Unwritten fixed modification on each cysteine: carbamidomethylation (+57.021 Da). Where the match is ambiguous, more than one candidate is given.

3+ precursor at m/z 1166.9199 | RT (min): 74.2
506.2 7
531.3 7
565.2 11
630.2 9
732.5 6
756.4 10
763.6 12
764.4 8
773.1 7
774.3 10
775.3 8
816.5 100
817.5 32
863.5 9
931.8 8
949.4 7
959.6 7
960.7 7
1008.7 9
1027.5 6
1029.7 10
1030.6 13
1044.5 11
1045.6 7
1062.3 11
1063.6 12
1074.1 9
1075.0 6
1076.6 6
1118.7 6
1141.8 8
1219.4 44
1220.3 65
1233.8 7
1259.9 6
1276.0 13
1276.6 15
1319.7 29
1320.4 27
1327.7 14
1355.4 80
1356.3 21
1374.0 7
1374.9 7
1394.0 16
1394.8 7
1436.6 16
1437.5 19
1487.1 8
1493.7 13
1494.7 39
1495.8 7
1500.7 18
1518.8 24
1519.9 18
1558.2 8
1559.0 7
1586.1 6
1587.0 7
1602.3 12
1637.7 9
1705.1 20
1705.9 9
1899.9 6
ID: LIASENYASLPVLATMGTWFSDKYAEGTIGHR
Probability: 0.60
Interpreted peaks:
y5-H2O: 565.2
b7-NH3: 774.3
b9: 949.4
b10-H2O: 1044.5
y22++: 1219.4
y23++: 1276.0
y24++: 1319.7
y26++: 1436.6
y27++: 1493.7
b28-NH3++ or b28-H2O++: 1500.7
y28++: 1558.2

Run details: The biological source of the sample is Cutibacterium granulosum DSM 20700. The peptides result from digestion with trypsin. Instrument = Orbitrap Fusion Lumos; fragmentation = CID. Fragments were measured at unit resolution, so match them within 0.5 m/z.